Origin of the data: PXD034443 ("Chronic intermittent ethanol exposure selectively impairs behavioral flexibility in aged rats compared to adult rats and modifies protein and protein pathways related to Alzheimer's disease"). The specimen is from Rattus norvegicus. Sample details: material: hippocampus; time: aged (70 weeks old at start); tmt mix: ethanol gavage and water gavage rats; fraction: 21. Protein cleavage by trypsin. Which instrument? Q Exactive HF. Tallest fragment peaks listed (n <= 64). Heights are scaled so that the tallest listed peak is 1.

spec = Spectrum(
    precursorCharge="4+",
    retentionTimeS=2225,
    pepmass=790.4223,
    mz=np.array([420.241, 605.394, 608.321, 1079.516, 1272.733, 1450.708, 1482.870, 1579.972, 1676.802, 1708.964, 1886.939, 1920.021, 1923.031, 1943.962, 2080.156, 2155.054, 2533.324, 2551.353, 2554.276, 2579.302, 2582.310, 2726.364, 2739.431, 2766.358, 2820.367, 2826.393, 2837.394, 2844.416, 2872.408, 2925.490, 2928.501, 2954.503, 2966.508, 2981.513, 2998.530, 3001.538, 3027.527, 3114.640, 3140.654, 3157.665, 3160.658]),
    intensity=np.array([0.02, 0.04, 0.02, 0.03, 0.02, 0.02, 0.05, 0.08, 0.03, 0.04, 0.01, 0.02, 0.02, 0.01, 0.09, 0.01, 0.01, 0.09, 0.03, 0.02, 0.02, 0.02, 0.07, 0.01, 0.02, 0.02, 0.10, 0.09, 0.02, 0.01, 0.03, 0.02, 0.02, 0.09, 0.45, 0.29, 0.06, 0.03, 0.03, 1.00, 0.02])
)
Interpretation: (tmtpro)-DSTPTASDSQRPEPLGPGGVSGRPGK(tmtpro)
P(correct): 0.90
Mods: a TMTpro tag on the N-terminus and a TMTpro tag on K26 | Formula: C121[13C]14H222N36[15N]4O46 | Calculated mass: 3157.6613 Da | Precursor error: -0.4 ppm | Explained intensity: 19% | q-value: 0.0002 | Residues the ladder does not order: S2-T3, P4-D8, S9-R11, P12-E13, P14-L15, P17-G19, V20-R23, P24-K26
Fragment assignments:
- 420.241: b1
- 605.394: y3
- 608.321: b3
- 1079.516: b8
- 1272.733: y11
- 1450.708: b11
- 1482.870: y13
- 1676.802: b13
- 1708.964: y15
- 1886.939: b15
- 1943.962: b16
- 2080.156: y18
- 2155.054: b19
- 2533.324: y23-H2O
- 2551.353: y23
- 2554.276: b23
- 2739.431: y25